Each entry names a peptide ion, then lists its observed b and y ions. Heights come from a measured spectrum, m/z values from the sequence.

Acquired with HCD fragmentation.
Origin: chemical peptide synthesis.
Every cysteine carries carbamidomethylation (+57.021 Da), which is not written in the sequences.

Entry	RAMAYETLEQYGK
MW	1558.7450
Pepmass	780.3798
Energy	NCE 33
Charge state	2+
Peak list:
147.113 = 296 "y1"
204.134 = 834 "y2"
359.186 = 23 "b3"
367.198 = 696 "y3"
412.192 = 124 "b7(2+)"
430.223 = 63 "b4"
468.734 = 58 "b8(2+)"
495.256 = 182 "y4"
533.255 = 60 "b9(2+)"
593.286 = 166 "b5"
624.299 = 130 "y5"
722.329 = 348 "b6"
737.383 = 61 "y6"
823.377 = 465 "b7"
838.430 = 76 "y7"
936.461 = 471 "b8"
967.473 = 42 "y8"
1065.503 = 1000 "b9"
1130.536 = 15 "y9"
1193.562 = 679 "b10"
1356.625 = 221 "b11"
1413.647 = 153 "b12"

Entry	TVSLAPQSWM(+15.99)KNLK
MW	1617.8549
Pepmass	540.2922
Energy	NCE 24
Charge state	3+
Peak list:
147.113 = 3 "y1"
201.123 = 190 "b2"
260.197 = 3 "y2"
288.155 = 18 "b3"
574.300 = 165 "y9(2+)"
609.819 = 111 "y10(2+)"
649.370 = 3 "y5"
666.361 = 55 "y11(2+)"
709.877 = 1000 "y12(2+)"
759.411 = 20 "y13(2+)"
835.449 = 3 "y6"
922.482 = 9 "y7"
1147.593 = 17 "y9"

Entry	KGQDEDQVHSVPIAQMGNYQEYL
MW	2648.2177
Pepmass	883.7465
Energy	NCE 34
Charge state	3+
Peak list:
132.102 = 560 "y1"
295.165 = 1000 "y2"
314.182 = 106 "b3"
429.209 = 175 "b4"
519.236 = 534 "b9(2+)"
562.752 = 864 "b10(2+)"
612.286 = 657 "b11(2+)"
660.813 = 330 "b12(2+)"
673.279 = 160 "b6"
717.355 = 641 "b13(2+)"
752.873 = 524 "b14(2+)"
801.337 = 107 "b7"
816.902 = 786 "b15(2+)"
875.417 = 224 "y15(2+)"
882.423 = 149 "b16(2+)"
900.406 = 503 "b8"
910.933 = 134 "b17(2+)"
967.955 = 339 "b18(2+)"
1037.465 = 226 "b9"
1049.487 = 118 "b19(2+)"
1124.497 = 139 "b10"
1223.565 = 590 "b11"

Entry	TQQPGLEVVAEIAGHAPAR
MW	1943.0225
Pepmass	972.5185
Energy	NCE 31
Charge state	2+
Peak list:
175.119 = 55 "y1"
230.114 = 425 "b2"
343.209 = 187 "y3"
358.172 = 174 "b3"
414.246 = 158 "y4"
551.305 = 43 "y5"
595.836 = 43 "y12(2+)"
608.326 = 203 "y6"
660.357 = 45 "y13(2+)"
679.363 = 211 "y7"
754.373 = 53 "b7"
792.448 = 160 "y8"
793.936 = 736 "y16(2+)"
849.944 = 47 "b17(2+)"
853.441 = 49 "b8"
857.965 = 48 "y17(2+)"
921.490 = 211 "y9"
992.527 = 470 "y10"
1091.596 = 488 "y11"
1190.664 = 326 "y12"
1319.707 = 311 "y13"
1432.791 = 78 "y14"
1489.812 = 163 "y15"
1586.865 = 1000 "y16"
1714.923 = 54 "y17"

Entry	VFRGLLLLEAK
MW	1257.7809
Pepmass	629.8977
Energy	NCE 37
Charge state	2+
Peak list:
147.113 = 475 "y1"
218.150 = 753 "y2"
247.144 = 20 "b2"
343.721 = 20 "b6(2+)"
343.726 = 20 "y6(2+)"
347.193 = 146 "y3"
400.263 = 45 "b7(2+)"
400.268 = 45 "y7(2+)"
403.245 = 84 "b3"
456.805 = 21 "b8(2+)"
460.267 = 120 "b4"
460.277 = 120 "y4"
521.326 = 18 "b9(2+)"
573.351 = 114 "b5"
573.361 = 114 "y5"
580.364 = 6 "y10(2+)"
686.435 = 475 "b6"
686.445 = 475 "y6"
799.519 = 1000 "b7"
799.529 = 1000 "y7"
856.550 = 50 "y8"
912.603 = 517 "b8"
1012.651 = 7 "y9"
1041.646 = 779 "b9"
1112.683 = 133 "b10"

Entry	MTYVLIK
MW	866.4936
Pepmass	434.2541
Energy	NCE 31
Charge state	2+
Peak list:
147.113 = 313 "y1"
233.095 = 258 "b2"
260.197 = 408 "y2"
318.210 = 14 "y5(2+)"
373.281 = 436 "y3"
396.159 = 40 "b3"
472.349 = 295 "y4"
495.227 = 28 "b4"
608.311 = 16 "b5"
635.413 = 896 "y5"
736.460 = 1000 "y6"

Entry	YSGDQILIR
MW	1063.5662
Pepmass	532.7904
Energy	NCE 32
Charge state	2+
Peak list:
175.119 = 190 "y1"
251.103 = 240 "b2"
288.203 = 130 "y2"
308.124 = 7 "b3"
321.719 = 4 "y5(2+)"
379.232 = 4 "y6(2+)"
401.287 = 300 "y3"
423.151 = 40 "b4"
451.259 = 12 "y8(2+)"
514.371 = 219 "y4"
551.210 = 15 "b5"
642.430 = 339 "y5"
664.294 = 7 "b6"
757.457 = 118 "y6"
777.378 = 5 "b7"
814.478 = 1000 "y7"
901.510 = 887 "y8"

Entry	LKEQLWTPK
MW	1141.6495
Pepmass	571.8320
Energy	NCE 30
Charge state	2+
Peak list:
147.113 = 185 "y1"
242.186 = 262 "b2"
244.166 = 563 "y2"
345.213 = 254 "y3"
371.229 = 93 "b3"
499.287 = 37 "b4"
515.290 = 543 "y8(2+)"
531.293 = 128 "y4"
612.372 = 46 "b5"
644.377 = 126 "y5"
772.435 = 216 "y6"
798.451 = 62 "b6"
899.499 = 160 "b7"
901.478 = 1000 "y7"
1029.573 = 61 "y8"